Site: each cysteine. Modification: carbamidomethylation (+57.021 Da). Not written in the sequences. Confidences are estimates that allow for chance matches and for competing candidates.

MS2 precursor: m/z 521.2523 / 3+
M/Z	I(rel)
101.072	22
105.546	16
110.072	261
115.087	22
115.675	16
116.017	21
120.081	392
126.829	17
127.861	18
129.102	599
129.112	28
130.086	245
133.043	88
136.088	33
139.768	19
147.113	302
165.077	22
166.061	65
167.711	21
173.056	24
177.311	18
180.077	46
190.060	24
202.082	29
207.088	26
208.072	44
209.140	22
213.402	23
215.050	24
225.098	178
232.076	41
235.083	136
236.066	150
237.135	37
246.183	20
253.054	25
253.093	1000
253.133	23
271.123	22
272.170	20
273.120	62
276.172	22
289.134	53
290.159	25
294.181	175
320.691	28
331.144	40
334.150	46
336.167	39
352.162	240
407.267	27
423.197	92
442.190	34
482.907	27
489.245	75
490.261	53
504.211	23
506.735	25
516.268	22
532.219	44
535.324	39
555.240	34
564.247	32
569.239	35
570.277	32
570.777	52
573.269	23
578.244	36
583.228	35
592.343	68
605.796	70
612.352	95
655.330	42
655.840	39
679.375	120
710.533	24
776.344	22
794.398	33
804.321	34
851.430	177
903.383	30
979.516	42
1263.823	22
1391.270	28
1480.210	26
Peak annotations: 110.072 is H immonium; 120.081 is F immonium; 129.102 is y1-H2O; 130.086 is y1-NH3; 133.043 is C(cam) immonium; 147.113 is y1; 173.056 is GD internal; 202.082 is SGG internal; 209.140 is HV-CO internal; 225.098 is a2; 232.076 is AC internal; 235.083 is b2-H2O; 237.135 is HV internal; 253.093 is b2; 273.120 is SGGA internal; 276.172 is y2-H2O; 289.134 is CK internal; 294.181 is y2; 331.144 is VAC internal; 334.150 is b3-H2O; 352.162 is b3; 407.267 is y3; 423.197 is b4; 442.190 is b8++; 482.907 is y14+++; 490.261 is y10++; 535.324 is y5; 569.239 is b12-H2O++; 570.277 is y11++; 578.244 is b12++; 583.228 is b5; 592.343 is y6; 605.796 is y12++; 655.330 is y13++; 679.375 is y7; 794.398 is y8; 851.430 is y9; 979.516 is y10
Assignment: DHVACKGDSGGALFK
Chance of being right: 0.99
Theoretical neutral mass: 1560.7355 Da
Explained intensity: 76%
Bond coverage: 13 of 14
Taxon: Salmo salar
Observed mass: 1560.735 Da

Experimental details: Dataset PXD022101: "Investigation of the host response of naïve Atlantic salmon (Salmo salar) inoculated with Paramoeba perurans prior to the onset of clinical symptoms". Sample origin: Salmo salar. Cleavage enzyme: trypsin. Instrument: Q Exactive (fragmentation by HCD).